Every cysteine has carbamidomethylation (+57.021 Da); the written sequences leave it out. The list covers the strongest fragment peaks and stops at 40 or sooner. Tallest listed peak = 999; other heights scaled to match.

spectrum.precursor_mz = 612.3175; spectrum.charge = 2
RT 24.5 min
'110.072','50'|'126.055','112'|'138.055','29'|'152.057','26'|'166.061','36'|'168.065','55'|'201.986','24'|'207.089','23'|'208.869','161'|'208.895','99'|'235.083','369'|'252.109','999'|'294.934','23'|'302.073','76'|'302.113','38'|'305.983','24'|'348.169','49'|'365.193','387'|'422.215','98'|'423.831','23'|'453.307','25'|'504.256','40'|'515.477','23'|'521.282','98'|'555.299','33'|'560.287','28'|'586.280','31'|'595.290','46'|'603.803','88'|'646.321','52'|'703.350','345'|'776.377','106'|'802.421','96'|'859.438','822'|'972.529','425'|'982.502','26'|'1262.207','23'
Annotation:
646.321  y(6)
703.350  y(7)
802.421  y(8)
859.438  y(9)
972.529  y(10)
555.299  y(11) 2+
252.109  b(2)
365.193  b(3)
422.215  b(4)
521.282  b(5)
235.083  b(2)-NH3
348.169  b(3)-NH3
504.256  b(5)-NH3
560.287  b(6)-H2O
603.803  prec-NH3 2+
110.072  imm(H)
Assignment: NHIGVGSANQAR
Certainty: 99%
Molecular formula: C49H82N20O17 | Precursor mass error: +3.1 ppm | Matched intensity: 79% | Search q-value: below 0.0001 | Source protein: Flagellar basal body rod protein FlgB (BSQ49_11030, A0A3S6QRG5) | Protein positions: 56-67 | Species: Liquorilactobacillus hordei | Order taken from the database: S7-R12

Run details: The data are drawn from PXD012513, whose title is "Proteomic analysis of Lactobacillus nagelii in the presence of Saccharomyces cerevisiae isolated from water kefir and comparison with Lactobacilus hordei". Conditions of this sample: organism: Liquorilactobacillus hordei; strain: TMW 1.1822; material: whole culture cells; treatment: none (single culture); time: 10 hour; medium: water kefir medium. Protein digestion was performed with trypsin. Note that the data were acquired on Q Exactive HF with HCD fragmentation.